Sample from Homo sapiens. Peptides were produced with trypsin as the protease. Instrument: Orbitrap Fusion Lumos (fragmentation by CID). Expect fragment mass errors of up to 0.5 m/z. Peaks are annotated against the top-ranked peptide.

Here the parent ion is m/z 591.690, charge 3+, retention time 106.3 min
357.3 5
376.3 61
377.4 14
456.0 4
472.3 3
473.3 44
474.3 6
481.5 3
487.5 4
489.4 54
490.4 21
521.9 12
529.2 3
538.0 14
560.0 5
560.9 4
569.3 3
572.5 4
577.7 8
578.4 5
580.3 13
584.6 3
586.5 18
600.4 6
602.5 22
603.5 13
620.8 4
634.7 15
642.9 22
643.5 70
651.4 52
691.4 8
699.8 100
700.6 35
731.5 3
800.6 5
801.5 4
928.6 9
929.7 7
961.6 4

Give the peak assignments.
y1 +K(tmt) 376.3, y2 +L 489.4, y3 +L 602.5, y4 +E 731.5, y7^2+ +TQN 538.0, b3 +(tmt)-QEL 600.4, b5 +VT 800.6, b6 +Q 928.6, b7^2+ +N 521.9, b8^2+ +E 586.5, b9^2+ +L 642.9, b10^2+ +L 699.8, y3-H2O 584.6, b6-H2O^2+ 456.0, y1 M+1 377.4, y2 M+1 490.4, b6 M+1 929.7

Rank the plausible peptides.
1. (tmt)-QELVTQNELLK(tmt) | 0.99